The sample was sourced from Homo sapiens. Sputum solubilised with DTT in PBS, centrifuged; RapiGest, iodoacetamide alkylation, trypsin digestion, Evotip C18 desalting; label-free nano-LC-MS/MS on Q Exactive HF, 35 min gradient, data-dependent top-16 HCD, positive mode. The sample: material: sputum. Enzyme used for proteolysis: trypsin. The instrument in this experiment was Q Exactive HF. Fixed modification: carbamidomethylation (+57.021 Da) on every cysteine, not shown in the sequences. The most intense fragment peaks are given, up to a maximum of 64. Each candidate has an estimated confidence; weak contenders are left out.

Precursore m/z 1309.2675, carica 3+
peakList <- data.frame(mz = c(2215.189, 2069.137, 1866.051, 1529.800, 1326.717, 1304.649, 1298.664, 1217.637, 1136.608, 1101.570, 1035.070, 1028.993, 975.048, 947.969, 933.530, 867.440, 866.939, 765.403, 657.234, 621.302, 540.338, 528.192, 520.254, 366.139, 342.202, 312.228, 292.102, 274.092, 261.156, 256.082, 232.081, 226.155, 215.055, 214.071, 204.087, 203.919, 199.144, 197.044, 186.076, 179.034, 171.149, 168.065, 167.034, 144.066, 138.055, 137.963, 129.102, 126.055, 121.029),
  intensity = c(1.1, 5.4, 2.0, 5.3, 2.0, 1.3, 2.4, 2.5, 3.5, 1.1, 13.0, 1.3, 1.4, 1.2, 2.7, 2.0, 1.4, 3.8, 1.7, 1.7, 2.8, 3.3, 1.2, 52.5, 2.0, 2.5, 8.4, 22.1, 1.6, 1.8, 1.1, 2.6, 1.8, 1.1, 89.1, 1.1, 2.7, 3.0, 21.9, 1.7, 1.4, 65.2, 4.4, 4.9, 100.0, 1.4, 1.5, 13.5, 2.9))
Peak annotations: 138.055 oxonium HexNAc fragment | 204.087 oxonium HexNAc | 168.065 oxonium HexNAc-2H2O | 366.139 oxonium HexHexNAc | 274.092 oxonium NeuAc-H2O | 186.076 oxonium HexNAc-H2O | 1035.070 Y1++ | 292.102 oxonium NeuAc | 2069.137 Y1+ | 144.066 oxonium HexNAc fragment | 1136.608 Y2++ | 528.192 oxonium Hex2HexNAc | 540.338 b5+ | 199.144 b2+ | 933.530 Y0++ | 226.155 internal PK | 312.228 b3+ | 1217.637 Y3++ | 1298.664 Y4++ | 342.202 internal LLD | 1326.717 y12+ | 1866.051 Y0+ | 621.302 y5+ | 657.234 oxonium HexHexNAcNeuAc | 261.156 y2+ | 129.102 y1-H2O+ | 171.149 a2+ | 520.254 y4+ | 2215.189 Y1+Fuc+ | 1101.570 y10+
Best hit: VVLLDPKPVAN[Glycan:HexNAc4Hex5Fuc1NeuAc1]VTCVNK (high, 90%)
Mods: an N-glycan of composition HexNAc4Hex5Fuc1NeuAc1 on N11
Theoretical neutral mass: 3924.7794 Da
Precursor mass error: +0.3 ppm
Explained intensity: 89%
Protein match: Mucin-5B (MUC5B, Q9HC84)
Protein positions: 5036-5052
Species: Homo sapiens
Measured neutral mass: 3924.781 Da
Order not shown by the fragments: L4-D5, P6-K7, P8-V12, C14-V15, N16-K17